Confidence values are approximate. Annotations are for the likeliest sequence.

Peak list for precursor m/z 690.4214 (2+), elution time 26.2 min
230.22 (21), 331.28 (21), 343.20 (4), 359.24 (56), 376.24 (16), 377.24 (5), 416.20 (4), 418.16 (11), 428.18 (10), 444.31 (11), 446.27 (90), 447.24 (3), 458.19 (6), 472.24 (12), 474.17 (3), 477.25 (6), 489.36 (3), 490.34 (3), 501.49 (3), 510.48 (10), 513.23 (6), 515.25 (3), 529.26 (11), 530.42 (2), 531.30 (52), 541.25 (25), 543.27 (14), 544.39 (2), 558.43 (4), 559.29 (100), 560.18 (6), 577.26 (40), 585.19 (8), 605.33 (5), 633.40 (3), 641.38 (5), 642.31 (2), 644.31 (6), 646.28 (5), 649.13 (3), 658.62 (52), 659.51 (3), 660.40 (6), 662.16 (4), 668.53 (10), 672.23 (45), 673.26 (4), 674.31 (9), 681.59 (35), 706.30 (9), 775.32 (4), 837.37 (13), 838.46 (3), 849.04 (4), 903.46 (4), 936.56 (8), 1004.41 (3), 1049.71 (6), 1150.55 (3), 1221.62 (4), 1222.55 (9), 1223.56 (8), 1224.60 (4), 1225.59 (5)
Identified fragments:
- 376.24: y1
- 477.25: y2
- 605.33: y3
- 706.30: y4
- 837.37: y5
- 936.56: y6
- 1049.71: y7
- 331.28: b1
- 444.31: b2
- 543.27: b3
- 674.31: b4
- 775.32: b5
- 903.46: b6
- 1004.41: b7
- 359.24: y1-NH3
- 416.20: a2
- 515.25: a3
- 681.59: precursor-H2O 2+
- 377.24: y1 isotope
- 544.39: b3 isotope
- 838.46: y5 isotope
Candidate: [TMT6plex]-TLVMTQTK[TMT6plex]
Confidence: almost certain
Modified residues: a TMT 6/10/11-plex tag on the N-terminus and a TMT 6/10/11-plex tag on K8; Chemical formula: C55[13C]8H112N12[15N]2O17S; Explained intensity: 28%; Bonds covered: 7 of 7; Taxon: Homo sapiens; Peptide ends: one end was not made by the enzyme

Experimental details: Sample species: Homo sapiens. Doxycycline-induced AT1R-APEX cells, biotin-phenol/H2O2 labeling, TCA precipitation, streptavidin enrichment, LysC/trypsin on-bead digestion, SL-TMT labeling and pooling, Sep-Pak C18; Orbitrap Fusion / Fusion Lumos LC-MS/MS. The sample: material: cells (streptavidin-enriched proximity-labeled proteins); genotype: doxycycline-inducible AT1R-APEX overexpression; extract: biotin-streptavidin enrichment; method: TMT multiplexed labeling, Orbitrap. Digestion of the proteins employed trypsin. Fragmentation by CID. Fragments were measured at unit resolution, so match them within 0.5 m/z.